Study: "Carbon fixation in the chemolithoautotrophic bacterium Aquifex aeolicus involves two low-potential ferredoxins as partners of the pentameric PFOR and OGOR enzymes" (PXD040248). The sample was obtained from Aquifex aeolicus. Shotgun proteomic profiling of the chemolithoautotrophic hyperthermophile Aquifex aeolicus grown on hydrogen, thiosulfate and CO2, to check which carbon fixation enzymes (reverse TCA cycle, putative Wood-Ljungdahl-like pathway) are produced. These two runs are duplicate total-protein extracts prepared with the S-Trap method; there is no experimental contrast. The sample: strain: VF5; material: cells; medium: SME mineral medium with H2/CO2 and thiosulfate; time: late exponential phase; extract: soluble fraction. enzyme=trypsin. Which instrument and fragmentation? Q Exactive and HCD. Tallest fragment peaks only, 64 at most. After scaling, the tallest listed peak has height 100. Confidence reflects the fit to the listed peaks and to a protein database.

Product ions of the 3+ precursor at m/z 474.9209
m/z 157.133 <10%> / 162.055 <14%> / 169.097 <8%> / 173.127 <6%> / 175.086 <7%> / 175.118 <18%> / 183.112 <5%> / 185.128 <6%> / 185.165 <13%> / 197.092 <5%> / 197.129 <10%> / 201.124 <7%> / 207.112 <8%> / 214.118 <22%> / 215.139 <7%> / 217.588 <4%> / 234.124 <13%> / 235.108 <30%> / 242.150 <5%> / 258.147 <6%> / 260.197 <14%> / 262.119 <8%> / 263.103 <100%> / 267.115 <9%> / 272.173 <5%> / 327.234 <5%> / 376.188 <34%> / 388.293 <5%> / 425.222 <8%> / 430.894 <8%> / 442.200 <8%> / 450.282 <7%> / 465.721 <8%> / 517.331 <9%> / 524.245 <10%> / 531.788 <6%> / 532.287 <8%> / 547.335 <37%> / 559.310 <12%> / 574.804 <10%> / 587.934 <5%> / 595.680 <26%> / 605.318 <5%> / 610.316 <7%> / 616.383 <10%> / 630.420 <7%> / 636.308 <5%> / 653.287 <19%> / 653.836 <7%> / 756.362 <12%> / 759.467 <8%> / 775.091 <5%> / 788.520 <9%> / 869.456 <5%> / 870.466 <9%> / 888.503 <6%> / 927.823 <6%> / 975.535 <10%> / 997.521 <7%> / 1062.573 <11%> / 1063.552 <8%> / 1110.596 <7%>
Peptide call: VNFSSEEIEKIK
Posterior probability: 99%
Chemical formula: C63H103N15O22 | Mass error: +0.5 ppm | Bonds covered: 9 of 11 | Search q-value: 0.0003 | Neutral mass: 1421.741 Da
Peak labels: b(2)-NH3+ = 197.092; b(2)+ = 214.118; y(2)+ = 260.197; y(3)+ = 388.293; y(4)+ = 517.331; y(9)++ = 531.788; y(9)++ 13C = 532.287; y(10)++ = 605.318; y(5)+ = 630.420; y(11)-NH3++ = 653.836; y(6)+ = 759.467; y(7)+ = 888.503; y(8)+ = 975.535; y(9)+ = 1062.573